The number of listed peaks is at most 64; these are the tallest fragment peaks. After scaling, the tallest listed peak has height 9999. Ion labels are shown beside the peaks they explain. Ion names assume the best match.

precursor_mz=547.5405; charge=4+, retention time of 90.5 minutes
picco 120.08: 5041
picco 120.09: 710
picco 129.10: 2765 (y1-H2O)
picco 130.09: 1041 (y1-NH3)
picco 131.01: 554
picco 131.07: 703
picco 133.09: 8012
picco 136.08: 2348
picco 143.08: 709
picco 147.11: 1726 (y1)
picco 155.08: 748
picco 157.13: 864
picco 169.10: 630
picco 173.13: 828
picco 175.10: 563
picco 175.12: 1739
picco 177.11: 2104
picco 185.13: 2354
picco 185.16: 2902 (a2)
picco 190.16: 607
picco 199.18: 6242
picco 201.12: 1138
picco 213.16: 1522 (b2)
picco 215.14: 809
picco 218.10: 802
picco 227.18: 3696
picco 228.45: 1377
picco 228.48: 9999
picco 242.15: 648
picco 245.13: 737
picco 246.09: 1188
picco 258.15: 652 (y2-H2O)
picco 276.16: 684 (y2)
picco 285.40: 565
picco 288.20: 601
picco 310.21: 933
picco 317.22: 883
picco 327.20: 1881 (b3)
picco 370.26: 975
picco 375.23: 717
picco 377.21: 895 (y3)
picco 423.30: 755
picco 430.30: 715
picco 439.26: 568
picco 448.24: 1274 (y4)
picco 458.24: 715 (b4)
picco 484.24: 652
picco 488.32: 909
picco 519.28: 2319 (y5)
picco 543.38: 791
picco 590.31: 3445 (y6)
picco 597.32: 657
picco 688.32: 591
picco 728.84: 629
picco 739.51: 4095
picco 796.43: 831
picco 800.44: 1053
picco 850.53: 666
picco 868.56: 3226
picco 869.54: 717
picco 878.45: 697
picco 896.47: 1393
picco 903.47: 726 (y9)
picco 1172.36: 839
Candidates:
  VLNMMPEEKLVEALAAATEK [0.99]
Molecular formula: C95H163N23O31S2 | Monoisotopic mass: 2186.1327 Da | Mass error: +0.1 ppm | Bond coverage: 10 of 19 | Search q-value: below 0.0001 | Protein match: Tudor-interacting repair regulator protein (NUDT16L1, Q9BRJ7) | Neutral mass: 2186.133 Da

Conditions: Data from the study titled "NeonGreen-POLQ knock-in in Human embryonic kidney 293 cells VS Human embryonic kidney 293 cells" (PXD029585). The origin of the sample is Homo sapiens. The sample: strain: HEK-293T; material: nuclear extract; extract: mNeonGreen-Trap immunoprecipitation. Digest: trypsin. The instrument in this experiment was Orbitrap Exploris 480; ions were fragmented by HCD.